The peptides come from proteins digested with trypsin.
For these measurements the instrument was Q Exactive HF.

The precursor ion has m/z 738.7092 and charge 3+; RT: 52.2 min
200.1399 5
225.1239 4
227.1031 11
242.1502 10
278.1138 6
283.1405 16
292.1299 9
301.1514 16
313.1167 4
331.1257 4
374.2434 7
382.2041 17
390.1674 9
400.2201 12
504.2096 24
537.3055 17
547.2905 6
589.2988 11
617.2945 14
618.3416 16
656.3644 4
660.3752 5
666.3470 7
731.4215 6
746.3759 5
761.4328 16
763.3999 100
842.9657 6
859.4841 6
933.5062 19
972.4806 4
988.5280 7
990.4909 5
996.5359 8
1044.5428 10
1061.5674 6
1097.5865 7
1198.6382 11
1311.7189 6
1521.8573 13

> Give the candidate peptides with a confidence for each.
ATQVFLDNTYQGIPEYNIK
Estimated probability: 99%
Other contenders: nothing close

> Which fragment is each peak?
- y6, 763.3999
- int(PEYN), 504.2096
- y8, 933.5062
- y4, 537.3055
- y6 2+, 382.2041
- b3-H2O, 283.1405
- b3, 301.1514
- int(PEYNI), 617.2945
- b4, 400.2201
- int(PE), 227.1031
- y9-NH3, 1044.5428
- int(YQ), 292.1299
- int(PEY), 390.1674
- y3, 374.2434
- y5, 666.3470
- int(YN), 278.1138
- y9, 1061.5674
- b5, 547.2905
- b9, 990.4909
- b6, 660.3752
- y6-NH3, 746.3759
- b9-H2O, 972.4806
- int(DNT-H2O), 313.1167
- int(DNT), 331.1257

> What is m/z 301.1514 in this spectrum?
Peak at m/z 301.1514, assigned b3: the first 3 residues (ATQ), charge 1+.